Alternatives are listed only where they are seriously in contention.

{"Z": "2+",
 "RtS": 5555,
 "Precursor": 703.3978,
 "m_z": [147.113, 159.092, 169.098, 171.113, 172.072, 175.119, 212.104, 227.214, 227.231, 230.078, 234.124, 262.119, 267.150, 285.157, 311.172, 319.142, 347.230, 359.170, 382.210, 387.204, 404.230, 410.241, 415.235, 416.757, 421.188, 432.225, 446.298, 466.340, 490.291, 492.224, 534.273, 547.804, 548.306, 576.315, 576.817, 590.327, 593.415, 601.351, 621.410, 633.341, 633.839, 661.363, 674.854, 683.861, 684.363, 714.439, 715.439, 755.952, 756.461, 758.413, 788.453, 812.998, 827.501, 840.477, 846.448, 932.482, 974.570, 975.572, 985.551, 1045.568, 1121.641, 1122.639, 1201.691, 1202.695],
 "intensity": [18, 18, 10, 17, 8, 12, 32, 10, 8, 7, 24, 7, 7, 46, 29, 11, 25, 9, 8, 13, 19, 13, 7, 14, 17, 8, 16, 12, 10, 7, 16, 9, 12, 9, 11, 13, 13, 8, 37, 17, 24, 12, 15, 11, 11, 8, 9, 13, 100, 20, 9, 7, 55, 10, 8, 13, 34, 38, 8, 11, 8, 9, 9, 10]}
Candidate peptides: {"LGNFFAPNVVSLK": "99%"}
Elemental formula: C67H104N16O17
Precursor error: +3.2 ppm
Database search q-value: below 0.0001
Protein's organism: Danio rerio
Precursor neutral mass: 1404.781 Da
Order not shown by the fragments: L1-G2, P7-V9, S11-L12
Peak labels:
m/z 147.113: y1
m/z 171.113: b2
m/z 285.157: b3
m/z 311.172: internal PNV
m/z 319.142: internal GNF
m/z 347.230: y3
m/z 382.210: internal APNV
m/z 404.230: a4
m/z 410.241: internal PNVV
m/z 432.225: b4
m/z 446.298: y4
m/z 756.461: y7
m/z 827.501: y8
m/z 974.570: y9
m/z 975.572: y9 isotope
m/z 1121.641: y10
m/z 1122.639: y10 isotope

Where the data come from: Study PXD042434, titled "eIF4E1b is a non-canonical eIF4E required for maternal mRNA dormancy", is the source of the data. Material from Danio rerio was analysed. The digestion used trypsin. Ion dissociation was performed by HCD.